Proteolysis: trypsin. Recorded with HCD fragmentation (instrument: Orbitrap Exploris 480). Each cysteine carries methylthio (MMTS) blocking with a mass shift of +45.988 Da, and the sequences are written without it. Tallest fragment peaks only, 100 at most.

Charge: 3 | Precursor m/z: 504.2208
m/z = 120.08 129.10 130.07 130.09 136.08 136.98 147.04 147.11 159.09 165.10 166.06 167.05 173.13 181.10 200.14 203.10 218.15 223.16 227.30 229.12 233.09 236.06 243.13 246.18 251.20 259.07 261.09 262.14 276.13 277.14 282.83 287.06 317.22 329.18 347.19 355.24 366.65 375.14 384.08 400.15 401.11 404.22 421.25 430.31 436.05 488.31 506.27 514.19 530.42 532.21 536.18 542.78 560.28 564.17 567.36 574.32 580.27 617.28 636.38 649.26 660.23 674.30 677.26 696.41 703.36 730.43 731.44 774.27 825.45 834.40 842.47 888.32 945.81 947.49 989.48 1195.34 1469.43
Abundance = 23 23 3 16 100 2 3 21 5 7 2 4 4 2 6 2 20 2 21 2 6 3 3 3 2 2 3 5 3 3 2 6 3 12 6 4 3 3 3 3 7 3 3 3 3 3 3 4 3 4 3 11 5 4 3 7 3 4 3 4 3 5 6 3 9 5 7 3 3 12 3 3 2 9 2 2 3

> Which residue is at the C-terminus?
K, that is, lysine.

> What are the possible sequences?
YNCHLMENIEAK
ID confidence: 99%

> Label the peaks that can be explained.
129.10 is y1-H2O, 130.09 is y1-NH3, 136.08 is imm Y, 147.11 is y1, 200.14 is y2-H2O, 218.15 is y2, 243.13 is internal IE, 259.07 is internal CH-CO, 261.09 is b2-NH3, 287.06 is internal CH, 329.18 is y3-H2O, 347.19 is y3, 375.14 is internal MEN, 400.15 is internal CHL, 401.11 is internal NCH, 514.19 is internal NCHL, 536.18 is a4, 542.78 is y9^2, 564.17 is b4, 574.32 is y5, 617.28 is y10^2, 649.26 is a5, 660.23 is b5-NH3, 674.30 is y11^2, 677.26 is b5, 703.36 is y6, 834.40 is y7, 947.49 is y8

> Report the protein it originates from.
Isopentenyl-diphosphate Delta-isomerase II, chloroplastic (IPP2, Q42553), residues 89 to 100 (other genes whose proteins hold it: 3).

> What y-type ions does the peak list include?
y1, y2, y3, y5, y6, y7, y8, y9, y10 and y11.

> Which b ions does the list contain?
b4 and b5.

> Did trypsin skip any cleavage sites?
Missed cleavages: none.